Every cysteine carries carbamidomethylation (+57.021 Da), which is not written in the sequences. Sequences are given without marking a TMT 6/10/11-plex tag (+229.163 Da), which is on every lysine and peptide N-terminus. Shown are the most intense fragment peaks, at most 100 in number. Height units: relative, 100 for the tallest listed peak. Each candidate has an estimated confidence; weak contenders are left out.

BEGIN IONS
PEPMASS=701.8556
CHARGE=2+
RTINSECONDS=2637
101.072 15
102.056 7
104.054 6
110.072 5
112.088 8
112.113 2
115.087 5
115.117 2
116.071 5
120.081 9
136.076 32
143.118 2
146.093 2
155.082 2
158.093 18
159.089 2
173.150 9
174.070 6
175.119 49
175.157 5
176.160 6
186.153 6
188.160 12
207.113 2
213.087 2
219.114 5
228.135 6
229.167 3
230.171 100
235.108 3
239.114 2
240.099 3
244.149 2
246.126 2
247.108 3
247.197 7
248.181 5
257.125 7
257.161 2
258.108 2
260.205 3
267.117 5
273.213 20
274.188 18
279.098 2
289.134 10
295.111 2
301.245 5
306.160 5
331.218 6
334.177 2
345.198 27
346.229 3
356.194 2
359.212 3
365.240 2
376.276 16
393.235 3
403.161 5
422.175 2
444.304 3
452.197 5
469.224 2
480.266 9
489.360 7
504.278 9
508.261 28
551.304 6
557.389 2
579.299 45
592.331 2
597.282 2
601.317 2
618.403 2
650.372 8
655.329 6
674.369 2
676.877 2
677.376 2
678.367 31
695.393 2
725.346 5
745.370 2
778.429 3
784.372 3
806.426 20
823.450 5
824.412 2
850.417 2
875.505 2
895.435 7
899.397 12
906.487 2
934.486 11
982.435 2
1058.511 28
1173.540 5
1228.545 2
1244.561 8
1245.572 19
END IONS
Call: DYAVQQYMR
Confidence: confident
Mods: only the fixed ones
Calculated mass: 1401.6914 Da
Precursor error: +3.8 ppm
Cleavages seen: 8 of 8
Protein: Isobutyryl-CoA dehydrogenase, mitochondrial (Acad8, Q9D7B6)
Location: 379-387
Organism: Mus musculus
Residues the ladder does not order: none
Peaks accounted for: {"y_1": 175.119, "y_2": 306.160, "y_3": 469.224, "y_4": 597.282, "y_5": 725.346, "y_6": 824.412, "y_8": 1058.511, "b_1": 345.198, "b_2": 508.261, "b_3": 579.299, "b_4": 678.367, "b_5": 806.426, "b_6": 934.486, "y_1-NH3": 158.093, "y_2-NH3": 289.134, "y_3-NH3": 452.197, "a_2": 480.266, "a_3": 551.304, "a_4": 650.372, "a_5": 778.429, "a_6": 906.487, "YA-CO internal": 207.113, "VQ internal": 228.135, "YA internal": 235.108, "QQ internal": 257.125, "YM-CO internal": 267.117, "YM internal": 295.111, "YAV internal": 334.177, "VQQ internal": 356.194, "imm Q": 101.072, "imm M": 104.054, "imm R-NH3": 112.088, "imm Y": 136.076, "cleaved tag": 230.171}
Apparently also in the isolation window: YDFEDTEVR/2 at m/z 701.84, with y_2 274.188, y_4 504.278, b_3 655.329, b_4 784.372, b_5 899.397

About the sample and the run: Taxonomy: Mus musculus. Recorded for this sample: material: skeletal muscle. Digestion was done with trypsin. These spectra were measured on Q Exactive HF.